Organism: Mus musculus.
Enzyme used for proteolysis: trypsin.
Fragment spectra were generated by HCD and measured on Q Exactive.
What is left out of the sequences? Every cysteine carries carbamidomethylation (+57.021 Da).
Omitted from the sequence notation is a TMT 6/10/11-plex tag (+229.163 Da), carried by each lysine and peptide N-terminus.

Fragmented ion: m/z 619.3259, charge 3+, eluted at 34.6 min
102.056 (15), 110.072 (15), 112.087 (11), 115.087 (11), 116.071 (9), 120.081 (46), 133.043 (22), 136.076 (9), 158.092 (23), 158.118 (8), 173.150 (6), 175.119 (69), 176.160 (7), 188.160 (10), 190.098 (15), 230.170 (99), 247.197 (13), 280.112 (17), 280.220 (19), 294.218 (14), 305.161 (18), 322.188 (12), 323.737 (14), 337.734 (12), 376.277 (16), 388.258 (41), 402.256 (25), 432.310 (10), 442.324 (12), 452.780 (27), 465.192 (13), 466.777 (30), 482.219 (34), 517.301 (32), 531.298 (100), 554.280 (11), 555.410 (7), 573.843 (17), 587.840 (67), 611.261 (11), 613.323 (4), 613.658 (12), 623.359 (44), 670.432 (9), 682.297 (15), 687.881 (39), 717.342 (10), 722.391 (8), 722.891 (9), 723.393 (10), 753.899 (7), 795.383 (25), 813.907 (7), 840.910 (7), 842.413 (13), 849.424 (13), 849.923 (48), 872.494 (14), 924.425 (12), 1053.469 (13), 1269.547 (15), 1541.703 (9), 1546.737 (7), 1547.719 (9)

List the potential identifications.
KSEEELAECFR (high, 99%)

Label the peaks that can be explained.
531.298 (b5(2+)), 230.170 (tag ion), 175.119 (y1), 587.840 (b6(2+)), 120.081 (F immonium), 623.359 (b7(2+)), 687.881 (b8(2+)), 482.219 (y3), 466.777 (b4(2+)), 402.256 (b3(2+)), 795.383 (y6), 158.092 (y1-NH3), 133.043 (C(cam) immonium), 305.161 (y2-NH3), 1269.547 (y10), 682.297 (y5), 102.056 (E immonium), 294.218 (b1(2+)), 465.192 (y3-NH3), 1053.469 (y8), 337.734 (b2(2+)), 322.188 (y2), 924.425 (y7), 112.087 (R-NH3 immonium), 611.261 (y4), 613.323 (precursor-H2O(3+))